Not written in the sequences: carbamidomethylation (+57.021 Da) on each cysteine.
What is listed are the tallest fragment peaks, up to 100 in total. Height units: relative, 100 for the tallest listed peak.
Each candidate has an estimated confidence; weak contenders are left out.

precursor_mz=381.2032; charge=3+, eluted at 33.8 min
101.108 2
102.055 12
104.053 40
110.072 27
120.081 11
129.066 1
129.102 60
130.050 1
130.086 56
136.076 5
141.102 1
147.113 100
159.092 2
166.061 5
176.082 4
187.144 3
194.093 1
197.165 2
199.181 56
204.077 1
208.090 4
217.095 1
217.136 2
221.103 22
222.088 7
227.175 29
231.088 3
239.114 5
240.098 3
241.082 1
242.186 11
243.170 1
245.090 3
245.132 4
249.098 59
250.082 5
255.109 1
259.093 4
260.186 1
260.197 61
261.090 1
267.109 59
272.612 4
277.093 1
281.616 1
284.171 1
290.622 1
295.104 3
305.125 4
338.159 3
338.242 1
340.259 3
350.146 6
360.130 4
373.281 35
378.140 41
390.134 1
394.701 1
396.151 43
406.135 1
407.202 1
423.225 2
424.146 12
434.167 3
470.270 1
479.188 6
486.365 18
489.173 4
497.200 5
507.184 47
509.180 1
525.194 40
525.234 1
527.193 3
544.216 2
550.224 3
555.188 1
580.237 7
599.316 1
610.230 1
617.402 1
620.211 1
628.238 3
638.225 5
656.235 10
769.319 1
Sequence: EHEEMLLLK
How sure: very high, 99%
Competing matches: none
PTMs: none
Molecular formula: C50H84N12O16S
Precursor mass error: +2.5 ppm
Intensity explained: 84%
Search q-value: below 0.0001
Protein: Butyrophilin-like protein 1 (Btnl1, Q7TST0)
Species: Mus musculus
Observed mass: 1140.588 Da
Fragment assignments: 147.113 (y1) | 260.197 (y2) | 373.281 (y3) | 187.144 (y3++) | 486.365 (y4) | 617.402 (y5) | 267.109 (b2) | 396.151 (b3) | 525.194 (b4) | 656.235 (b5) | 769.319 (b6) | 129.102 (y1-H2O) | 130.086 (y1-NH3) | 242.186 (y2-H2O) | 243.170 (y2-NH3) | 249.098 (b2-H2O) | 378.140 (b3-H2O) | 507.184 (b4-H2O) | 638.225 (b5-H2O) | 102.055 (a1) | 239.114 (a2) | 497.200 (a4) | 628.238 (a5) | 199.181 (internal-LL-CO) | 217.136 (internal-ML-CO) | 227.175 (internal-LL) | 241.082 (internal-EE-H2O) | 245.132 (internal-ML) | 259.093 (internal-EE) | 261.090 (internal-EM) | 340.259 (internal-LLL) | 390.134 (internal-EEM) | 527.193 (internal-HEEM) | 101.108 (imm K) | 104.053 (imm M) | 110.072 (imm H)

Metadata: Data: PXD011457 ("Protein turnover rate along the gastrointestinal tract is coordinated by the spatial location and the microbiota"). Taxonomy: Mus musculus. The sample: fraction: SAX fraction pH 3. Proteins were proteolysed with trypsin. The peptide ions were fragmented by HCD.